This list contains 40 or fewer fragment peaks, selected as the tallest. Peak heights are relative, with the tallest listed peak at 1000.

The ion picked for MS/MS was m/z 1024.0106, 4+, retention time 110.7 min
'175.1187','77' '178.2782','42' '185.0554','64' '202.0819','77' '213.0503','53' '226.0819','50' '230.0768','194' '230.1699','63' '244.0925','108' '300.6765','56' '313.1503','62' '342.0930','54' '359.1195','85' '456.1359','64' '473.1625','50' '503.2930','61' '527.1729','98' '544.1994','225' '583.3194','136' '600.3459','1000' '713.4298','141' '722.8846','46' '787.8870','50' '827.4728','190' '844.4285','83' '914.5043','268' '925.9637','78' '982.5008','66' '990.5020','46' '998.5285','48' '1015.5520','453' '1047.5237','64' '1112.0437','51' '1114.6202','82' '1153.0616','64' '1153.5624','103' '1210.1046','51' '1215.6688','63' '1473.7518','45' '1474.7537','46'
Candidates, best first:
* DNENAINEYSSELEK(+229.16)HQLYIEETVTSNIPTNLR (fairly confident)
Modifications: a TMT 6/10/11-plex tag on K15
Molecular formula: C173[13C]4H279N46[15N]O64
Share of listed intensity explained: 83%
Bond coverage: 14 of 32
Neutral mass: 4092.013 Da
Order not shown by the fragments: D1-N2, I6-I20, T30-L32
Annotated peaks:
175.1187	y1
202.0819	a2
213.0503	b2-NH3
226.0819	NE-H2O internal
230.0768	b2
230.1699	whole tag
244.0925	NE internal
300.6765	y5²⁺
313.1503	PTN internal
342.0930	b3-NH3
359.1195	b3
456.1359	b4-NH3
473.1625	b4
503.2930	y4
527.1729	b5-NH3
544.1994	b5
583.3194	y5-NH3
600.3459	y5
713.4298	y6
827.4728	y7
914.5043	y8
998.5285	y9-NH3
1015.5520	y9
1114.6202	y10
1215.6688	y11
1473.7518	y13
1474.7537	y13+i

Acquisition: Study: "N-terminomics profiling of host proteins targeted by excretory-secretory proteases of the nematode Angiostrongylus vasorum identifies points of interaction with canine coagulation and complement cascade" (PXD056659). Species listed for the study: Canis lupus familiaris and Angiostrongylus vasorum. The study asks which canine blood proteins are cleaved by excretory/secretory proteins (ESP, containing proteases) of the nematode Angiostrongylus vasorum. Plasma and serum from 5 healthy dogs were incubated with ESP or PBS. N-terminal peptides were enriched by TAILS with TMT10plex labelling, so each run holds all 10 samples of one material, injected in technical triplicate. Experimental condition: material: plasma (citrate); health: healthy; tmt channels: Angiostrongylus vasorum ESP-treated and PBS control, 5 dogs each; extract: post-polymer N-terminal peptides (TAILS). The digestion used trypsin. The mass spectrometer used was Orbitrap Fusion Lumos, with HCD as the fragmentation method.